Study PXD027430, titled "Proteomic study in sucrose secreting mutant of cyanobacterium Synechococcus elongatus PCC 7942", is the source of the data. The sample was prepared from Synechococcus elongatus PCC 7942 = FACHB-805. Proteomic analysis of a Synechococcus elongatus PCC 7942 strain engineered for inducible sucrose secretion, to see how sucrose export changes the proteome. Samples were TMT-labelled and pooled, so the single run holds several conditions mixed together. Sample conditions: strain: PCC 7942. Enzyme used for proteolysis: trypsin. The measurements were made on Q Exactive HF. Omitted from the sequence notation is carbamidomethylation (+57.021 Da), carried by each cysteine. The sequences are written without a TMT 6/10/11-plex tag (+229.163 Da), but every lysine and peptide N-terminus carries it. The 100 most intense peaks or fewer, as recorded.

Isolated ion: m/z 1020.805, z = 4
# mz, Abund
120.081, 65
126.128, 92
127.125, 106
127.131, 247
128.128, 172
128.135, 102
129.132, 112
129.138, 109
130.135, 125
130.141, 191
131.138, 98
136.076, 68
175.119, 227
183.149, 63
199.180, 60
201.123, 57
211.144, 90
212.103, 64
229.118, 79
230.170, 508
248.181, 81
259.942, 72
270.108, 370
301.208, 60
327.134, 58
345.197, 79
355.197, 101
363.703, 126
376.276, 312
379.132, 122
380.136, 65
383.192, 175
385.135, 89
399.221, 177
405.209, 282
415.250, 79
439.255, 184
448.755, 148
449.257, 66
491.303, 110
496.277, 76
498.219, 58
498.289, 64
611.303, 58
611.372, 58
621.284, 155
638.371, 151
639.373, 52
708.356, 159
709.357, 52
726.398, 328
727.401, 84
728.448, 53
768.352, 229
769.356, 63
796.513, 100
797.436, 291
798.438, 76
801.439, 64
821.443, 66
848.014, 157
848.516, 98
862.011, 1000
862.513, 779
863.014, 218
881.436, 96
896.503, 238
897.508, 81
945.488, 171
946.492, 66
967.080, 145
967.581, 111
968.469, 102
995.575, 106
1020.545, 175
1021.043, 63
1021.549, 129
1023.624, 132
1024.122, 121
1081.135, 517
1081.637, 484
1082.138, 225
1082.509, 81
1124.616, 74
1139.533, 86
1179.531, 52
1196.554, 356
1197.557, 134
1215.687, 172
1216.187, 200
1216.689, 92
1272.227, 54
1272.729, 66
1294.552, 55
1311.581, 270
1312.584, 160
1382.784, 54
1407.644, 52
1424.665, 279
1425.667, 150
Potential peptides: {"AGGPVDAVVEQLKPLLDPGDLIIDGGNSLFTDTER": "99%"}
PTMs: only the fixed ones
Chemical formula: C175[13C]8H297N43[15N]2O59
Precursor neutral mass: 4079.191 Da
Stretches of unproven order: P4-V5, Q11-K13, P14-L15, P18-D20, T31-D32, T33-E34
What each peak is: y1 (175.12) | y3 (405.21) | y5 (621.28) | y6 (768.35) | y7 (881.44) | y8 (968.47) | y9 (1082.51) | y10 (1139.53) | y11 (1196.55) | y12 (1311.58) | y13 (1424.67) | b1 (301.21) | b3 (415.25) | b5 (611.37) | b6 (726.40) | b7 (797.44) | b8 (896.50) | b9 (995.58) | b10 (1124.62) | b13++ (862.01) | b15++ (967.08) | b16++ (1023.62) | b17++ (1081.14) | b20++ (1215.69) | b21++ (1272.23) | y11-NH3 (1179.53) | y12-NH3 (1294.55) | y13-NH3 (1407.64) | a9 (967.58) | int PL-CO (183.15) | int SL (201.12) | int PL (211.14) | int GGP (212.10) | int VE (229.12) | int DPG (270.11) | int PVDA (383.19) | int DPGD (385.14) | int AVVE (399.22) | int PLLD (439.26) | int PGDLI (496.28) | int EQLK (728.45) | imm(F) (120.08) | tag ion (230.17) | reporter ion (126.13) | reporter ion (127.13) | reporter ion (127.13) | reporter ion (128.13) | reporter ion (128.14) | reporter ion (129.13) | reporter ion (129.14) | reporter ion (130.14) | reporter ion (130.14) | reporter ion (131.14) | b6 M+1 (727.40) | y6 M+1 (769.36) | b7 M+1 (798.44) | b13++ M+1 (862.51) | b13++ M+2 (863.01) | b8 M+1 (897.51) | b16++ M+1 (1024.12) | b17++ M+1 (1081.64) | b17++ M+2 (1082.14) | y11 M+1 (1197.56) | b20++ M+1 (1216.19) | b20++ M+2 (1216.69) | b21++ M+1 (1272.73) | y12 M+1 (1312.58) | y13 M+1 (1425.67)